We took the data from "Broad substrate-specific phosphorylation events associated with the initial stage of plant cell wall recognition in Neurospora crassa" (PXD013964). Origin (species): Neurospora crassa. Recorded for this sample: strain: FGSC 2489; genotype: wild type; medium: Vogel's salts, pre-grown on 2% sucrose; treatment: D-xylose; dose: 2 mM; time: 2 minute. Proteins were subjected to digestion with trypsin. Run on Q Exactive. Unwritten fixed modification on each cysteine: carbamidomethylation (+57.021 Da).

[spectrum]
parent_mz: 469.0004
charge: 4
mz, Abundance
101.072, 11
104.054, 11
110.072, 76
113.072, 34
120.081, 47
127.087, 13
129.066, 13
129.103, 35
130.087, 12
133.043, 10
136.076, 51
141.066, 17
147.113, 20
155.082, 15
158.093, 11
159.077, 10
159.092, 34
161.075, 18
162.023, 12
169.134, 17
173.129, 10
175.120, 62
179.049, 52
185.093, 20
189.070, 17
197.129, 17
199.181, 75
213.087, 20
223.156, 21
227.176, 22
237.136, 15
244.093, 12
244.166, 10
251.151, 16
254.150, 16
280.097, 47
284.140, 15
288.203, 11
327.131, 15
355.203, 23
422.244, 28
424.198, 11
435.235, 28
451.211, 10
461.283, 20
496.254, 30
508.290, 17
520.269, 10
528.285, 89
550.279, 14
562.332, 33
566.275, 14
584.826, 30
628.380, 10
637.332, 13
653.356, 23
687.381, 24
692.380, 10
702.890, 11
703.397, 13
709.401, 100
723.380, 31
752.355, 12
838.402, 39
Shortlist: {"QGPWVHLPDRPVTSQR": "90%"}
Formula: C83H129N27O23; Monoisotopic mass: 1871.9755 Da; Precursor error: -1.6 ppm; Bonds covered: 7 of 15; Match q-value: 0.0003; From protein: Large ribosomal subunit protein uL22m (mrpl22, Q7S5N0); Species: Neurospora crassa; Neutral mass: 1871.972 Da; Order not fixed by the main ion series: Q1-W4, P8-D9, P11-Q15
Peaks accounted for:
y1	175.120
y6	687.381
y7²⁺	422.244
y9²⁺	528.285
y10²⁺	584.826
y11²⁺	653.356
y12²⁺	702.890
b4-H2O	451.211
b5-H2O	550.279
a1	101.072
a2	158.093
internal-PWVH	520.269
H immonium	110.072
W immonium	159.092
y12²⁺ 13C	703.397